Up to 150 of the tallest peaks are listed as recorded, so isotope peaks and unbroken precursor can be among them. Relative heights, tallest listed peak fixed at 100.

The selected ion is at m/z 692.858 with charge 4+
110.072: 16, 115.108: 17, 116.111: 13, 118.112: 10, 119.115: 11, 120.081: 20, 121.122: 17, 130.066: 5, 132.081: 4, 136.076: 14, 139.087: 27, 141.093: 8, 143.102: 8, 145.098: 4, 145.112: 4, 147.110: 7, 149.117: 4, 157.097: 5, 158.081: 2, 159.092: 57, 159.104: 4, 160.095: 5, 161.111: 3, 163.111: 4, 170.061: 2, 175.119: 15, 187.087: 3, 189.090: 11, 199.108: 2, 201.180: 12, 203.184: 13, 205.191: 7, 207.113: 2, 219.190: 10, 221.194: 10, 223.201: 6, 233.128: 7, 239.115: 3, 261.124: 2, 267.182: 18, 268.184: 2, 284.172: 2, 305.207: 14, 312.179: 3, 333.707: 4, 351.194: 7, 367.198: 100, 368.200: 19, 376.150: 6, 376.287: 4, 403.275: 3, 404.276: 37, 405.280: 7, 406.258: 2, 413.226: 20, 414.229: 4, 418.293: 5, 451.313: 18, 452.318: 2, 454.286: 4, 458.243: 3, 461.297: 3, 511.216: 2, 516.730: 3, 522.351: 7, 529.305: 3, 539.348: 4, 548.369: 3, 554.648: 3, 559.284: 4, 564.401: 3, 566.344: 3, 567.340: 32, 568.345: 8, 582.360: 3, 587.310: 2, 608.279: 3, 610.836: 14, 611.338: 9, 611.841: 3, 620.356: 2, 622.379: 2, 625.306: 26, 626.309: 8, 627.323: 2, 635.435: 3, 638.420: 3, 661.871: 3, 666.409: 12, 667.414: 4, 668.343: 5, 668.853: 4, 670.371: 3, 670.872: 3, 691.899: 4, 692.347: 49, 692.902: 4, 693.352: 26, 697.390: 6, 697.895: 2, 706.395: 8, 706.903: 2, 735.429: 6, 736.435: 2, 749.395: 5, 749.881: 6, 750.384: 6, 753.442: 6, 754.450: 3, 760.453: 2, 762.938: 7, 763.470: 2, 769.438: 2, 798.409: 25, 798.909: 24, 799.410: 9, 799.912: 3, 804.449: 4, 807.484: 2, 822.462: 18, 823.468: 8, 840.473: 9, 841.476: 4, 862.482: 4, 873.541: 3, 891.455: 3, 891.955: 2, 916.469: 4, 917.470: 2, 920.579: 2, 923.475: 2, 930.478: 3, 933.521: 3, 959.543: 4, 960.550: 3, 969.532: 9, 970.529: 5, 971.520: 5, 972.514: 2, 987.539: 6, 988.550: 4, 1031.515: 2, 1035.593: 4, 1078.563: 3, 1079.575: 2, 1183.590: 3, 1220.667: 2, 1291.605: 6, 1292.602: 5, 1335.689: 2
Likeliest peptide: [+304.2054]-VYVSSFWPYDYK[+304.2054]PDTHR
Assignment confidence: very strong
Modified residues: an iTRAQ 8-plex tag on the N-terminus and an iTRAQ 8-plex tag on K12
Formula: C117[13C]14H186N30[15N]2O34
Monoisotopic mass: 2767.4220 Da
Explained intensity: 48%
Cleavages seen: 15 of 16
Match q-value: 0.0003
Protein's organism: Sus scrofa
Neutral mass: 2767.403 Da
Assigned peaks: 110.072 = imm(H) | 115.108 = reporter ion | 116.111 = reporter ion | 118.112 = reporter ion | 119.115 = reporter ion | 121.122 = reporter ion | 136.076 = imm(Y) | 159.092 = imm(W) | 160.095 = imm(W) 13C | 175.119 = y1+ | 207.113 = y3++ | 233.128 = PY-CO internal | 239.115 = TH internal | 261.124 = PY internal | 312.179 = y2+ | 376.150 = PYD internal | 376.287 = a1+ | 404.276 = b1+ | 405.280 = b1+ 13C | 413.226 = y3+ | 414.229 = y3+ 13C | 511.216 = y4-NH3+ | 529.305 = y6++ | 539.348 = a2+ | 567.340 = b2+ | 568.345 = b2+ 13C | 608.279 = y5-NH3+ | 610.836 = y7++ | 611.338 = y7++ 13C | 611.841 = y7++ 13C2 | 625.306 = y5+ | 626.309 = y5+ 13C | 638.420 = a3+ | 666.409 = b3+ | 667.414 = b3+ 13C | 668.343 = y8++ | 735.429 = b4-H2O+ | 736.435 = b4-H2O+ 13C | 749.881 = y9++ | 750.384 = y9++ 13C | 753.442 = b4+ | 754.450 = b4+ 13C | 798.409 = y10++ | 798.909 = y10++ 13C | 799.410 = y10++ 13C2 | 799.912 = y10++ 13C3 | 822.462 = b5-H2O+ | 823.468 = b5-H2O+ 13C | 840.473 = b5+ | 841.476 = b5+ 13C | 891.455 = y11++ | 891.955 = y11++ 13C | 923.475 = prec+++ | 959.543 = a6+ | 960.550 = a6+ 13C | 969.532 = b6-H2O+ | 970.529 = b6-H2O+ 13C | 987.539 = b6+ | 988.550 = b6+ 13C | 1220.667 = y7+ | 1335.689 = y8+

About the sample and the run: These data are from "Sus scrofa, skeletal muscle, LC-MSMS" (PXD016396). Sample origin: Sus scrofa domesticus. Experimental condition: run type: fraction series; strain: Duroc x Landrace x Large White crossbred; material: longissimus dorsi skeletal muscle; multiplexed diets: control (1.31% lysine), lysine deficiency (0.83% lysine), lysine rescue, pooled reference; fraction: 8. The protein sample was treated with trypsin for digestion. Fragmentation by HCD; spectra measured on Orbitrap Fusion.